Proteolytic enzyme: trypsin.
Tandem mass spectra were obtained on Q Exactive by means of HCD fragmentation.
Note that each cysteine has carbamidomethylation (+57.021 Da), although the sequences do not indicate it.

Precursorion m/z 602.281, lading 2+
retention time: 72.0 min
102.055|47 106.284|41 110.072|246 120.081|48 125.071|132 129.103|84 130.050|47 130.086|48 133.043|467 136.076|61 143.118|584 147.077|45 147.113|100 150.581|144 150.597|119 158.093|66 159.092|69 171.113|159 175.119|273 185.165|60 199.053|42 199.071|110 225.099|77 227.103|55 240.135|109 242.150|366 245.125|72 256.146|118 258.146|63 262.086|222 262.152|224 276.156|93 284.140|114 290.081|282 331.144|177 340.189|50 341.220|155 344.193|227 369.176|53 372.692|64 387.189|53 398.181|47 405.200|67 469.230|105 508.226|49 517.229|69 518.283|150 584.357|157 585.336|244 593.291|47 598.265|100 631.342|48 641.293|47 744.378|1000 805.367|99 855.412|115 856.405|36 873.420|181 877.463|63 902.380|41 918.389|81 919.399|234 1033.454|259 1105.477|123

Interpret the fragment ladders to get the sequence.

With a charge of 2+, the precursor at m/z 602.281 amounts to 1202.547 Da as a neutral molecule.

y ladder, read from the C-terminal end, beginning with water plus a proton (19.018):
y1 147.113: +128.095 = K
y2 276.156: +129.043 = E
y3 405.200: +129.044 = E
y4 518.283: +113.083 = L/I
y6 744.378: +226.095 = perhaps E + P (order unknown)
y7 873.420: +129.042 = E
y8 1033.454: +160.034 = C(+57.02)
End of the y ladder to MH+: 170.10 = perhaps A + V, or G + L/I (order unknown)

b series (read from the N-terminus; start 1.007, a proton):
b2 171.113: +170.106 = perhaps A + V, or G + L/I (order unknown)
b3 331.144: +160.031 = C(+57.02)

What the steps support is [gap 170.106]CE[gap 226.095]LEEK; they leave the rest open. Mass does not tell L from I, so L stands for either.

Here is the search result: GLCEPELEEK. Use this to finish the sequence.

170.106 Da is GL, whose residues add up to 170.106.
226.095 Da is PE, whose residues add up to 226.095.
Peptide mass: 1202.549 Da (calculated).

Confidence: 0.90
Next best: GICEPELEEK (0.05)
Peak assignments (top candidate): y1 147.113; y2 276.156; y3 405.200; y4 518.283; y6 744.378; y6++ 372.692; y7 873.420; y8 1033.454; y8++ 517.229; b2 171.113; b3 331.144; y1-H2O 129.103; y1-NH3 130.086; y2-H2O 258.146; y3-H2O 387.189; y7-H2O 855.412; y8-H2O++ 508.226; a2 143.118; internal PEL 340.189; internal EPEL 469.230; imm. E 102.055; imm. C(cam) 133.043